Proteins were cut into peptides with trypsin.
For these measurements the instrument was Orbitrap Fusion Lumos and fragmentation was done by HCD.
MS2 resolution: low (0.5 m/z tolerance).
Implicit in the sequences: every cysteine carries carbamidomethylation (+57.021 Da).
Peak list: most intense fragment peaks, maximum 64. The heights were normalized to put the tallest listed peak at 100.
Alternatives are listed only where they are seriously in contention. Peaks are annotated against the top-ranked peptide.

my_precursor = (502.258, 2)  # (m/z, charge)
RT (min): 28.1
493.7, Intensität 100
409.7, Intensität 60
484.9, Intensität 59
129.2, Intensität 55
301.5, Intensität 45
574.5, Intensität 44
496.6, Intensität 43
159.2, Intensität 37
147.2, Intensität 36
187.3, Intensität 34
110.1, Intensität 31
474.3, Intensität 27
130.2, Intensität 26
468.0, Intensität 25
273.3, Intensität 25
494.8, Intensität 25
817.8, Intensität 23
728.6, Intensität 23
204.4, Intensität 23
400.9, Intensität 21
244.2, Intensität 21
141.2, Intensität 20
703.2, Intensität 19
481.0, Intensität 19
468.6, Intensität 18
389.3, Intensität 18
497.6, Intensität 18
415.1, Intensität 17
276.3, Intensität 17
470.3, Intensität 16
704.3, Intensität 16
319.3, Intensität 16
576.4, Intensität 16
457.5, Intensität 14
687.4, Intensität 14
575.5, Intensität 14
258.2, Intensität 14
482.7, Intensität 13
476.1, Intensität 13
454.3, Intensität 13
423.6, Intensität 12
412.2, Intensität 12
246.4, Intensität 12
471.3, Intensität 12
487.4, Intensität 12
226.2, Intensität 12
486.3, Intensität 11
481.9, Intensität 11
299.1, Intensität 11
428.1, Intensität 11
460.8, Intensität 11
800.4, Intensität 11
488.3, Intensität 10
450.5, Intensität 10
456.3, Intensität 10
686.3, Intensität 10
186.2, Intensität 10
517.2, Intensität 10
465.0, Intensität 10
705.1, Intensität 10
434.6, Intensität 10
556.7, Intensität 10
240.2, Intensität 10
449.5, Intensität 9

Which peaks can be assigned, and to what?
{"147.2": "y1 +K", "276.3": "y2 +E", "389.3": "y3 +L", "574.5": "y5 +GK", "409.7": "y7(2+) +NE", "187.3": "b2 +GE", "301.5": "b3 +N", "487.4": "b5 +EG", "728.6": "b7 +KL", "129.2": "y1-18", "470.3": "b5-17", "159.2": "a2", "273.3": "a3", "493.7": "p-18(2+)", "575.5": "y5 M+1"}

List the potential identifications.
{"GENEGKLEK": 0.99}

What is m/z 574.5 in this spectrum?
That's y5 at m/z 574.5, in other words the last 5 residues (GKLEK), charge 1+.

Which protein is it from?
Transcription elongation factor A protein-like 3 (Tceal3, Q8R0A5), residues 6 to 14 (not unique: other genes encoding it, 1).

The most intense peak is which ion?
At m/z 493.7 the ion is p-18(2+), which denotes the whole peptide after loss of water.

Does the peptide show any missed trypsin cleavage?
It contains 1, located after K6.